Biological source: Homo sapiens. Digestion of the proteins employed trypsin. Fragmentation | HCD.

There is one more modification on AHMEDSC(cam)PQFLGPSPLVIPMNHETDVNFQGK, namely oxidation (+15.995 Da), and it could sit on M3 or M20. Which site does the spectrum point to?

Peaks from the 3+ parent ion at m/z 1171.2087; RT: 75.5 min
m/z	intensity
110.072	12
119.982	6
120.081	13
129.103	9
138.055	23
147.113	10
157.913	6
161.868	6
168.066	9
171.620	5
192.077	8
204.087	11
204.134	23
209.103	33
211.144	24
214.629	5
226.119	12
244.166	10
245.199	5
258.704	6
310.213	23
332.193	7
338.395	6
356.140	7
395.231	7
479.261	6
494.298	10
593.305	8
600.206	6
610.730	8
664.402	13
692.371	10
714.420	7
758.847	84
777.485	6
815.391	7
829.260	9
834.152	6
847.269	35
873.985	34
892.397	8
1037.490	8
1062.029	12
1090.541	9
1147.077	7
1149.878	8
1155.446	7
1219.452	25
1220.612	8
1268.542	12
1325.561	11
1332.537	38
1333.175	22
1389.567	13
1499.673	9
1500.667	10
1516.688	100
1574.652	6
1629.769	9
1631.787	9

The peptide is AHM(ox)EDSC(cam)PQFLGPSPLVIPMNHETDVNFQGK, with the modification on M3. M3 fits y13++ at 758.847, b11+ at 1332.537 and y13+ at 1516.688; the alternative, M20, fails to.

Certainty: 0.99
Ions assigned: imm(H) = 110.072 | imm(F) = 120.081 | y1-H2O+ = 129.103 | y1+ = 147.113 | y2+ = 204.134 | b2+ = 209.103 | internal PL = 211.144 | internal PQ = 226.119 | internal PLV = 310.213 | y3+ = 332.193 | b3+ = 356.140 | internal PSPL = 395.231 | y4+ = 479.261 | internal PSPLV = 494.298 | y5+ = 593.305 | b5+ = 600.206 | y6+ = 692.371 | y13++ = 758.847 | y14++ = 815.391 | b7-H2O+ = 829.260 | b7+ = 847.269 | b16++ = 892.397 | y9+ = 1037.490 | y19++ = 1062.029 | y20++ = 1090.541 | y21++ = 1147.077 | precursor-CH4SO+++ = 1149.878 | b10-CH4SO+ = 1155.446 | b10+ = 1219.452 | y22++ = 1220.612 | b11-CH4SO+ = 1268.542 | b12-CH4SO+ = 1325.561 | b11+ = 1332.537 | y24++ = 1333.175 | b12+ = 1389.567 | y13-NH3+ = 1499.673 | y13-NH3+ isotope = 1500.667 | y13+ = 1516.688 | y14+ = 1629.769